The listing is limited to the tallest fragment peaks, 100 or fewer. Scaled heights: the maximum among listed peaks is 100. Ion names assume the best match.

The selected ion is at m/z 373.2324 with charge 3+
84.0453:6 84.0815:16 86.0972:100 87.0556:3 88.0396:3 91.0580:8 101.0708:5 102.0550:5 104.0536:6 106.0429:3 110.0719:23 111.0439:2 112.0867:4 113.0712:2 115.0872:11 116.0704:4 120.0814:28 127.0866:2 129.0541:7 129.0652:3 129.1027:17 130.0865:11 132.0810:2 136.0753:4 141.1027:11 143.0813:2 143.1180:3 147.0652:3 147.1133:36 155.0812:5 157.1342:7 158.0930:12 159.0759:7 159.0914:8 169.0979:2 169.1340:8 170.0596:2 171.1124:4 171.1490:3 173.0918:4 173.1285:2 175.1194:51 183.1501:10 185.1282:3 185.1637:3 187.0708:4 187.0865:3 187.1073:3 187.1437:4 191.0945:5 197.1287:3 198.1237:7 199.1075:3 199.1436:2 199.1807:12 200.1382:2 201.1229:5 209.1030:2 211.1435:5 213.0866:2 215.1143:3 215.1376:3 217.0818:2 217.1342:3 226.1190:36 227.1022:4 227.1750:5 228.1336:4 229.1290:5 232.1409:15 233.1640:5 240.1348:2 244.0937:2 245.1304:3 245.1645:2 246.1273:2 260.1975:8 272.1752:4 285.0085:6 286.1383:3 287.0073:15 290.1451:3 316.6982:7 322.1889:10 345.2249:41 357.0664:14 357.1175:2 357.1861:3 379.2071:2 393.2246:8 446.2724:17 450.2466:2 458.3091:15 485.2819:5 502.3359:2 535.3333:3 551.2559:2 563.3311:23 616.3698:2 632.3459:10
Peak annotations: 86.0972 Imm-L/I, 110.0719 Imm-H, 112.0867 Imm-R-NH3, 157.1342 a2, 158.0930 y1-NH3, 175.1194 y1, 185.1282 b2, 215.1143 y2-NH3, 232.1409 y2, 322.1889 b3, 345.2249 y3, 379.2071 internal HALG, 393.2246 b4, 458.3091 y4, 535.3333 a6, 563.3311 b6
Match: ALHALGPILGR (prob. 0.99)
Modifications: none | Calculated mass: 1116.6768 Da | Cleavages seen: 8 of 10 | From protein: Zinc-type alcohol dehydrogenase-like protein (SRIMR7_35240, A0ABY3ZDF2) | Species: Streptomyces rimosus | Precursor neutral mass: 1116.675 Da | Stretches of unproven order: A1-L2, L5-G6

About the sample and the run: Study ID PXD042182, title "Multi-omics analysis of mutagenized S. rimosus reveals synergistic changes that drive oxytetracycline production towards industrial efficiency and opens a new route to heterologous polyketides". The specimen is from Streptomyces rimosus subsp. rimosus. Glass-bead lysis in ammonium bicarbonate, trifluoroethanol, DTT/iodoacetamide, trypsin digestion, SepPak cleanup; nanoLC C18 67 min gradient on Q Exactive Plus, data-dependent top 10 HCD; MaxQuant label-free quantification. Sample conditions: material: cells. Digestion enzyme: trypsin. Charge deconvolution was applied to those fragments whose charge was readable.